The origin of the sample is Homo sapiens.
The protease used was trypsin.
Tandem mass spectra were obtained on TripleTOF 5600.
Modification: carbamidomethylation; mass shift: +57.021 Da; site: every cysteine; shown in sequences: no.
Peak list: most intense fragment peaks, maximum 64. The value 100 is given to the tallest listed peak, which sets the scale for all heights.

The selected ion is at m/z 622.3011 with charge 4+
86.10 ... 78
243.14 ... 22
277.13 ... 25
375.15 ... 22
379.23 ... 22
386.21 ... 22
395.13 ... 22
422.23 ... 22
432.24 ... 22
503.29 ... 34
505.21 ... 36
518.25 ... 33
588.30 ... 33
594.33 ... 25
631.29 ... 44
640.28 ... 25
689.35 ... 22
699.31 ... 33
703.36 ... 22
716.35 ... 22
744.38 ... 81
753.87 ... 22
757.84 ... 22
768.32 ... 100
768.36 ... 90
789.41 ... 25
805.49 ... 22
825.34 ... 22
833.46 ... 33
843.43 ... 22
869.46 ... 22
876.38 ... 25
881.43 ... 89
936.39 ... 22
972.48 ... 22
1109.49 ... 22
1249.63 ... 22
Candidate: KQCDVLVEEFEEVIEDWYR, probability 0.90
Formula: C111H164N26O37S; Theoretical neutral mass: 2485.1471 Da; Precursor mass error: +11.3 ppm; Explained intensity: 37%; Bond coverage: 8 of 18; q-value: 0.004; Measured neutral mass: 2485.175 Da; Residues the ladder does not order: K1-C3, D4-V5, E9-E11, E12-V13, E15-R19
Ions assigned:
422.23  b7^2
518.25  y16^4
631.29  b5
744.38  b6
757.84  y11^2
768.32  y5
843.43  b7
881.43  y6
972.48  b8
1109.49  y8